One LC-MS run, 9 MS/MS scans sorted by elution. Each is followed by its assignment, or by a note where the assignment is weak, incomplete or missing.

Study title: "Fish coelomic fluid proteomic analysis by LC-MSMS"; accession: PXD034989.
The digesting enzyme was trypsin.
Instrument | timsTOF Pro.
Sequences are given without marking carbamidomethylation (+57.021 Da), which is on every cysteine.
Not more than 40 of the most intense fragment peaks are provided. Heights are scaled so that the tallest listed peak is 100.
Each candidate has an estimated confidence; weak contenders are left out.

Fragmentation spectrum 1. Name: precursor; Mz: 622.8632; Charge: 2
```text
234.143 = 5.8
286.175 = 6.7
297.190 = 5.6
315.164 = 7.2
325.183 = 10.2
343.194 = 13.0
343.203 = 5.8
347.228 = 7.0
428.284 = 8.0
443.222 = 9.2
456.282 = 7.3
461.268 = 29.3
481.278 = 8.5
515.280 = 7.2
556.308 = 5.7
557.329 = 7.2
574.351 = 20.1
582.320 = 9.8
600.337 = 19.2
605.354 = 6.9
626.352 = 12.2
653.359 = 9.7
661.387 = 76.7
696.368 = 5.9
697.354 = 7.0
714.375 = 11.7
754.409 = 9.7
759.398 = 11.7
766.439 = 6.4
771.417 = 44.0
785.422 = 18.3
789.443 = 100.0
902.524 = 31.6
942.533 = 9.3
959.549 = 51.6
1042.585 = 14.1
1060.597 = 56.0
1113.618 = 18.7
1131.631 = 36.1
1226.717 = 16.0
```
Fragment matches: 234.143 y2 +SK, 347.228 y3 +I, 461.268 y4 +N, 574.351 y5 +I, 661.387 y6 +S, 789.443 y7 +Q, 902.524 y8 +I, 959.549 y9 +G, 1060.597 y10 +T, 1131.631 y11 +A, 286.175 b3 +IAT, 343.194 b4 +G, 456.282 b5 +I, 557.329 y5-17, 1042.585 y10-18, 1113.618 y11-18, 325.183 b4-18, 653.359 b7-18, 766.439 b8-18, 428.284 a5, 315.164 internal SIN, 443.222 internal QSIN
Ranking:
1. IATGIQSINISK [99%]
Mods: none | Chemical formula: C54H97N15O18 | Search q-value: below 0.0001 | Neutral mass: 1243.712 Da

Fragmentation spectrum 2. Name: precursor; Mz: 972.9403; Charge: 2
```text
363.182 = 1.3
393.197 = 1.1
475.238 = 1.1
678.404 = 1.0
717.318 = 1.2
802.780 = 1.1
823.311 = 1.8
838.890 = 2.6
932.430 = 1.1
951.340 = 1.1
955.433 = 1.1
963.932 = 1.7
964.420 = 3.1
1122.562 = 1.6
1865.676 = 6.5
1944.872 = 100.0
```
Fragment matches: 678.404 y6, 1122.562 y10, 823.311 b9, 963.932 precursor-18^2+, 964.420 precursor-17^2+, 1944.872 precursor
Ranking:
1. GPDGACAGHGCINLVGSFR [60%]
Neutral mass: 1943.866 Da

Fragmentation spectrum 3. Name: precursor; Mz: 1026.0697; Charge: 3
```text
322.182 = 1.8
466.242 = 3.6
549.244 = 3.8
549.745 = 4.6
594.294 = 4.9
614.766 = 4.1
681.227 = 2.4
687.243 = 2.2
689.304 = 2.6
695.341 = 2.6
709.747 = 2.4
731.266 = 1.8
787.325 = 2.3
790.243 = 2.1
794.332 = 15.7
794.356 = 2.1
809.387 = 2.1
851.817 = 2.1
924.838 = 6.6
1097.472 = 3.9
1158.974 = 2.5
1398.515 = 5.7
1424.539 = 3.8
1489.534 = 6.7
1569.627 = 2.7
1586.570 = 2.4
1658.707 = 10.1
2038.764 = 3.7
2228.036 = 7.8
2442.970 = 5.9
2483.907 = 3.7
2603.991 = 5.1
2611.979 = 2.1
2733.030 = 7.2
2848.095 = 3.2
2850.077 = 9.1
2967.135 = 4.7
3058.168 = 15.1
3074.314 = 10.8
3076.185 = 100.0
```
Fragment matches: 322.182 y2 +FR, 466.242 y4 +GS, 594.294 y5 +Q, 695.341 y6 +T, 809.387 y7 +N, 1097.472 y9 +CQ, 549.244 y9^2+, 614.766 y10^2+ +M, 794.332 y13^2+ +PDF, 1658.707 y14 +A, 2603.991 y22, 2733.030 y23 +E, 2848.095 y24 +D, 1424.539 y24^2+, 709.747 b12^2+, 1489.534 b13 +A, 1586.570 b14 +P, 924.838 b16^2+ +DF, 1569.627 y13-18, 3076.185 precursor, 549.745 y9^2+ iso1
Ranking:
1. DIDECESGTHNCAPDFMCQNTQGSFR [99%]
Mods: only the fixed ones | Chemical formula: C122H182N38O48S4 | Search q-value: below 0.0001 | Neutral mass: 3075.187 Da

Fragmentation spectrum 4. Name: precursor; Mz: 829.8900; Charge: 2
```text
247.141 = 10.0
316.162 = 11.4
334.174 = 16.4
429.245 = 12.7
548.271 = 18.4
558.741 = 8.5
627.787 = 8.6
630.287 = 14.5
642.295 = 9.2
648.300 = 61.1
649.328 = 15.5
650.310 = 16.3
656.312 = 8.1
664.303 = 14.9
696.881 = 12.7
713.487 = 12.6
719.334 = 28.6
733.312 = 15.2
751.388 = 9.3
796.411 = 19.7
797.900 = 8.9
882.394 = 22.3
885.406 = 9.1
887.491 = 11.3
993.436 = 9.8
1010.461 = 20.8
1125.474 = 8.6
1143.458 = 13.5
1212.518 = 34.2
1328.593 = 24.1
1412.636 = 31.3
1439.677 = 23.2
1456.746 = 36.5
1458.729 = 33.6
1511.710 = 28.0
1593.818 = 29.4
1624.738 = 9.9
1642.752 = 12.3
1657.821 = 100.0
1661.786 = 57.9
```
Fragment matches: 648.300 y6, 719.334 y7 +A, 882.394 y8 +Y, 1010.461 y9 +Q, 1125.474 y10 +D, 1212.518 y11 +S, 1412.636 y13 +SI, 1511.710 y14 +V, 247.141 b2 +FV, 334.174 b3 +S, 649.328 b6 +ISD, 630.287 y6-18, 993.436 y9-17, 316.162 b3-18, 429.245 b4-18
Ranking:
1. FVSISDQYAPTDMGK [99%]
Mods: none | Chemical formula: C73H111N17O25S | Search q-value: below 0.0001 | Neutral mass: 1657.765 Da

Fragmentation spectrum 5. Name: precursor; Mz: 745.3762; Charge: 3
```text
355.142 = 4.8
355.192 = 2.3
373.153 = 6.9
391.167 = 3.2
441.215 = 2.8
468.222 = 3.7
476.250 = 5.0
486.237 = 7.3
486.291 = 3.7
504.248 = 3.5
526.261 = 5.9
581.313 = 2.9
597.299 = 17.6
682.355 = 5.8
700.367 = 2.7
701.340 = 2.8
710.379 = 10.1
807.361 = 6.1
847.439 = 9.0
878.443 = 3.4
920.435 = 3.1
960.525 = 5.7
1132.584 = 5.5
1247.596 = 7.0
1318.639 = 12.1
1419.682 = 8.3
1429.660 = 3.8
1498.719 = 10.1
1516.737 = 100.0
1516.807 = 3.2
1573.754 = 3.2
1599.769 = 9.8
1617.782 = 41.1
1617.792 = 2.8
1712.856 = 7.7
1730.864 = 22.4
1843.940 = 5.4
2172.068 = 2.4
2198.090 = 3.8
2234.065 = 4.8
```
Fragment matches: 526.261 y4, 597.299 y5 +A, 710.379 y6 +I, 847.439 y7 +H, 960.525 y8 +L, 1132.584 y10 +GD, 1247.596 y11 +D, 1318.639 y12 +A, 1419.682 y13 +T, 1516.737 y14 +P, 1617.782 y15 +T, 1730.864 y16 +L, 1843.940 y17 +I, 391.167 b4, 504.248 b5 +I, 701.340 y13-18^2+, 1498.719 y14-18, 1599.769 y15-18, 1712.856 y16-18, 373.153 b4-18, 486.237 b5-18, 700.367 b7-18, 476.250 a5
Ranking:
1. MGTTILTPTADGDLHIAYTSR [99%]
Mods: none | Chemical formula: C96H156N26O33S | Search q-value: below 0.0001 | From protein: Lipocalin (LIPO, B5XB90) | Neutral mass: 2233.107 Da

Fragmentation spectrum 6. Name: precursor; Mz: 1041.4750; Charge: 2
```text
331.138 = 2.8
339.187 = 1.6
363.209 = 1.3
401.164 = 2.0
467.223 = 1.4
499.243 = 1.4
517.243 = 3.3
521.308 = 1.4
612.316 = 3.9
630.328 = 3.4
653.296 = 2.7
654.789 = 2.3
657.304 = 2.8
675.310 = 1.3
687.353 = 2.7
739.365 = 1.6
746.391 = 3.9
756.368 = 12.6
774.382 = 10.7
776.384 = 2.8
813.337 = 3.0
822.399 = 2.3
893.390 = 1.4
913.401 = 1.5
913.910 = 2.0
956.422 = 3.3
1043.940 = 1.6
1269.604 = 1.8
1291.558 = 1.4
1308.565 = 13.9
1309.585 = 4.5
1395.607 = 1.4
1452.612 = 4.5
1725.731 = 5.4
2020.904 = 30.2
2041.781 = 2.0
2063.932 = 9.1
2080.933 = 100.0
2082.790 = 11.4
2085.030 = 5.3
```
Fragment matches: 467.223 y3 +EYR, 653.296 y4 +W, 813.337 y5 +C, 1308.565 y10, 654.789 y10^2+, 1395.607 y11 +S, 1452.612 y12 +G, 1725.731 y14 +CL, 956.422 y16^2+ +SV, 517.243 b5, 630.328 b6 +L, 687.353 b7 +G, 774.382 b8 +S, 1269.604 b13, 1291.558 y10-17, 612.316 b6-18, 756.368 b8-18, 746.391 a8
Ranking:
1. VASVCLGSPPDSVCWEYR [99%]
Mods: only the fixed ones | Chemical formula: C90H136N24O29S2 | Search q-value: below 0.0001 | Neutral mass: 2080.935 Da

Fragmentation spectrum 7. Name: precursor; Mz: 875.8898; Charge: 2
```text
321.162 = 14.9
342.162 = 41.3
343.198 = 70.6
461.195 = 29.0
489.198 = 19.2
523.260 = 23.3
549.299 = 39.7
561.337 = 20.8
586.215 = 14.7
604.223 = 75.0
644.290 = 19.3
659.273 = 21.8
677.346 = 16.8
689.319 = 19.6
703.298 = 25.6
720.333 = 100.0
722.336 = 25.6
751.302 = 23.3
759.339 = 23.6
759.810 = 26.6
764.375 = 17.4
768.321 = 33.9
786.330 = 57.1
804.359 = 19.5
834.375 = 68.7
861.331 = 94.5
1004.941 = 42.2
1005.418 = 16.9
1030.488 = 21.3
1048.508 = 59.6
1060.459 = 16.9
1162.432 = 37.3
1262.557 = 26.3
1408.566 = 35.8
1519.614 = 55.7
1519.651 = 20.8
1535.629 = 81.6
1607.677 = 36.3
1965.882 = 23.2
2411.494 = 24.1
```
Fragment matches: 720.333 y6, 834.375 y7 +N, 1048.508 y9 +TL, 489.198 b4, 604.223 b5 +D, 703.298 b6 +V, 1030.488 y9-18, 586.215 b5-18, 786.330 b7-18
Ranking:
1. [Gln->pyro-Glu]-QETFDVTLNPMETSR [90%]
Mods: cyclisation to pyroglutamate on the N-terminus | Chemical formula: C74H115N19O28S | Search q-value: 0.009 | Neutral mass: 1749.765 Da

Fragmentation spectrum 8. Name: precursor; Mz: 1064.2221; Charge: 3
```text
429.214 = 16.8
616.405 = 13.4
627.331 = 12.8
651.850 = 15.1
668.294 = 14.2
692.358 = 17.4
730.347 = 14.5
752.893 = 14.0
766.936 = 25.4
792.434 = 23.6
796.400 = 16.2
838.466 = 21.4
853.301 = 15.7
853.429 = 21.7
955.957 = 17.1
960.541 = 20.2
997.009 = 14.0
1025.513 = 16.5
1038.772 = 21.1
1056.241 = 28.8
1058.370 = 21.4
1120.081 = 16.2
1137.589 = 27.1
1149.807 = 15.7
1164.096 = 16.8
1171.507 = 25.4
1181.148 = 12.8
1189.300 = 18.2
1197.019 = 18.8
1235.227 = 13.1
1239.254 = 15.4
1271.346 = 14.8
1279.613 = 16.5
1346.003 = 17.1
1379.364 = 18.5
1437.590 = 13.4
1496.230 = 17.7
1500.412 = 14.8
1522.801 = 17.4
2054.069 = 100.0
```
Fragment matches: 616.405 y6, 792.434 y15^2+, 2054.069 y20, 692.358 b6, 1137.589 b10, 1279.613 b24-17^2+
Ranking:
1. KASEYIFNALPAQSSPYSVAISSYALALTK [60%]
Neutral mass: 3189.644 Da

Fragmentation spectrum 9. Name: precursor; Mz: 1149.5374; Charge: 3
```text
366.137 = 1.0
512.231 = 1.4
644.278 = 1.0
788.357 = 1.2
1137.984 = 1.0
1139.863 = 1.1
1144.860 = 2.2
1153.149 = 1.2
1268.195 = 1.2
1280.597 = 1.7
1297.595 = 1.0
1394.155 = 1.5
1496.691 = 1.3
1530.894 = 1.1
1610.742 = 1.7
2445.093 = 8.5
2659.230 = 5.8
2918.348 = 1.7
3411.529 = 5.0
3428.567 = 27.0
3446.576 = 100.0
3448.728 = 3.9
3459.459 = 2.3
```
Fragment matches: 2445.093 y20, 2659.230 y22 +TI, 1394.155 y23^2+ +Q, 2918.348 y24 +M, 788.357 b7, 512.231 b5-17, 3446.576 precursor
Ranking:
1. QTVEAMQTILDDLTM[Oxidation]DDYFSIVDFNHNVR [60%]
Neutral mass: 3445.590 Da